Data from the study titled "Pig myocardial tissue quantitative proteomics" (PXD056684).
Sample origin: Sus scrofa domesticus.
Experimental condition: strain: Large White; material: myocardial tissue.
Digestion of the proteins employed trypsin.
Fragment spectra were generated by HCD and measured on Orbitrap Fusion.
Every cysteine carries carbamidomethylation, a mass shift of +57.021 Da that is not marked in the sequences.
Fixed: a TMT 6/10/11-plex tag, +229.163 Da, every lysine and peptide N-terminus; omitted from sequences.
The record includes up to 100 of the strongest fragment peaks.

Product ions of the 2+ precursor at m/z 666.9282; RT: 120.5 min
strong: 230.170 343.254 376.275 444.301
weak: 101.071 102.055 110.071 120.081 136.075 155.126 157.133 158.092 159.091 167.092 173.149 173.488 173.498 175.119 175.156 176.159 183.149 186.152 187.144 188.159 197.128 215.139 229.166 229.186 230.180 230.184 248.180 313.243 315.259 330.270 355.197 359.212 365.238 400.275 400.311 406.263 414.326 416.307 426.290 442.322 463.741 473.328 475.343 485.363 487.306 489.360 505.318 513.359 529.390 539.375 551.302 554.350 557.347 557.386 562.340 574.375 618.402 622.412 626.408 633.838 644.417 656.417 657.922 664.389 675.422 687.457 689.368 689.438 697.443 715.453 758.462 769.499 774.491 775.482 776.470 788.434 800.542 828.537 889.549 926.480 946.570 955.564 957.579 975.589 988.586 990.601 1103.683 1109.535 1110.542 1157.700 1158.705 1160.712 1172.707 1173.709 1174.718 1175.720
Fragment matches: y1 +K (376.275) | y2 +E (505.318) | y3 +L (618.402) | y4 +A (689.438) | y5 +S (776.470) | y6 +I (889.549) | y7 +T (990.601) | b1 +L (343.254) | b2 +T (444.301) | b3 +I (557.386) | b4 +S (644.417) | b5 +A (715.453) | b6 +L (828.537) | b7 +E (957.579) | y2-H2O (487.306) | y5-H2O (758.462) | b2-H2O (426.290) | b3-H2O (539.375) | b4-H2O (626.408) | b5-H2O (697.443) | a1 (315.259) | a2 (416.307) | a3 (529.390) | a5 (687.457) | a6 (800.542) | prec-H2O++ (657.922) | int. TI-CO (187.144) | int. TI-H2O (197.128) | int. TI (215.139) | Imm-E (102.055) | cleaved tag (230.170)
Candidate sequences:
- LTISALEK [99%]
PTMs: only the fixed ones
Calculated monoisotopic mass: 1331.8430 Da
Precursor error: -0.9 ppm
Neutral mass: 1331.842 Da
Stretches of unproven order: none
Further peaks fit a co-eluting peptide: IVDVIGEK (2+, m/z 665.92): b2 (442.322) | b3 (557.347) | y3 (562.340) | b4 (656.417) | y4 (675.422) | b5 (769.499) | y5 (774.491) | b7 (955.564) | y7 (988.586)